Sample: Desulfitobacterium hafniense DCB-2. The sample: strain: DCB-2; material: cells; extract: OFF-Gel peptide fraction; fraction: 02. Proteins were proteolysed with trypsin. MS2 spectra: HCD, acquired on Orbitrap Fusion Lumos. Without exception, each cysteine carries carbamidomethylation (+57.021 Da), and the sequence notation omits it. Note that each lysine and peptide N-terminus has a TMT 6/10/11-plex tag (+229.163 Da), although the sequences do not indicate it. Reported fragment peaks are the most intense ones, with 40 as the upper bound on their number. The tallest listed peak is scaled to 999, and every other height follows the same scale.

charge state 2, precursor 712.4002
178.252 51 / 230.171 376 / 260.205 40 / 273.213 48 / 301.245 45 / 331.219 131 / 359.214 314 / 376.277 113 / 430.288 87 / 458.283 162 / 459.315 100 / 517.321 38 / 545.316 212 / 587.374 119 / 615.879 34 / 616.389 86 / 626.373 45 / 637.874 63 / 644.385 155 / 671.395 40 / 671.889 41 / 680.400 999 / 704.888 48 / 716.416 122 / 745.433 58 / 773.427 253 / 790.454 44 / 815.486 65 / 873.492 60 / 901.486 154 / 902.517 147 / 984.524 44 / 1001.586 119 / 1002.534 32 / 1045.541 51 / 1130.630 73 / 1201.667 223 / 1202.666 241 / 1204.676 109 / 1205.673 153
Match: EVSVEQM[Oxidation]K, 0.99
PTMs: oxidation on M7 | Formula: C55[13C]8H108N12[15N]2O20S | Theoretical neutral mass: 1422.7794 Da | Bond coverage: 7 of 7 | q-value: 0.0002 | Protein: Peptidase U32 (Dhaf_0229, B8G0M8) | Protein's organism: Desulfitobacterium hafniense | Stretches of unproven order: none
Peaks accounted for:
| m/z | ion |
|---|---|
| 230.17 | cleaved tag |
| 331.22 | a1 |
| 359.21 | b1 |
| 376.28 | y1 |
| 430.29 | a2 |
| 458.28 | b2 |
| 459.32 | y2-CH4SO |
| 517.32 | a3 |
| 545.32 | b3 |
| 587.37 | y3-CH4SO |
| 616.39 | a4 |
| 626.37 | b4-H2O |
| 644.39 | b4 |
| 680.40 | prec-CH4SO^2 |
| 716.42 | y4-CH4SO |
| 745.43 | a5 |
| 773.43 | b5 |
| 815.49 | y5-CH4SO |
| 873.49 | a6 |
| 901.49 | b6 |
| 902.52 | y6-CH4SO |
| 984.52 | b7-CH4SO |
| 1001.59 | y7-CH4SO |